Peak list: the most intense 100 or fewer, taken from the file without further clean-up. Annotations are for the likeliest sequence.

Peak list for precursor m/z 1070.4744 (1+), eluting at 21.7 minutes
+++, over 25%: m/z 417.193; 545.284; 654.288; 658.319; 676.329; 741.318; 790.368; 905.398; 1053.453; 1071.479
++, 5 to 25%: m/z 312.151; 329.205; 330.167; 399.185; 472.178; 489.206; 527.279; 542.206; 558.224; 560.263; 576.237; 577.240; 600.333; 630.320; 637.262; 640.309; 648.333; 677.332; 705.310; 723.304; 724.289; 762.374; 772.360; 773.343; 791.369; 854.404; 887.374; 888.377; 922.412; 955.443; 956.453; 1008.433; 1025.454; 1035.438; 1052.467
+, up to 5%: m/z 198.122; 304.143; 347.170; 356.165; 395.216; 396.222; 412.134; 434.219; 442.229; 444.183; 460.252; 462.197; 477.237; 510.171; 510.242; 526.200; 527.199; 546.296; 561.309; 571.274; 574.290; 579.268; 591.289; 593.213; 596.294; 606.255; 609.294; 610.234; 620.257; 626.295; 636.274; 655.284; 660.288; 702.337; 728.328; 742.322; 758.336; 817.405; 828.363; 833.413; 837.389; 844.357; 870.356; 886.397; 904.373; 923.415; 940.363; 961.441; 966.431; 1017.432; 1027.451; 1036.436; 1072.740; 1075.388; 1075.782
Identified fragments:
* 526.200 = y4
* 654.288 = y5
* 741.318 = y6
* 854.404 = y7
* 955.443 = y8
* 330.167 = b3
* 417.193 = b4
* 545.284 = b5
* 676.329 = b6
* 790.368 = b7
* 905.398 = b8
* 636.274 = y5-H2O
* 637.262 = y5-NH3
* 723.304 = y6-H2O
* 724.289 = y6-NH3
* 837.389 = y7-NH3
* 399.185 = b4-H2O
* 527.279 = b5-H2O
* 658.319 = b6-H2O
* 772.360 = b7-H2O
* 773.343 = b7-NH3
* 887.374 = b8-H2O
* 888.377 = b8-NH3
* 648.333 = a6
* 762.374 = a7
* 1052.467 = parent-H2O
* 1053.453 = parent-NH3
* 347.170 = internal SKM
* 460.252 = internal ISKM
* 489.206 = internal KMND
* 546.296 = b5 isotope
* 655.284 = y5 isotope
* 677.332 = b6 isotope
* 742.322 = y6 isotope
* 791.369 = b7 isotope
* 956.453 = y8 isotope
Peptide call: DTISKMNDF 99%
Modified residues: none
Formula: C45H71N11O17S
Protein match: Gamma-interferon-inducible protein 16 (IFI16, Q16666)
Measured neutral mass: 1069.467 Da
Residues whose order the peaks leave open: none

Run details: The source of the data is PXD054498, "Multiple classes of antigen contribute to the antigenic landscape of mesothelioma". Organism: Homo sapiens. Sample details: material: pleural effusion cells; clinical group: epithelioid malignant pleural mesothelioma; extract: HLA class I peptides (W6/32 immunoprecipitation). Data were acquired on peptides that had not been treated with a protease. Note that the instrument was Bruker Daltonics timsTOF series.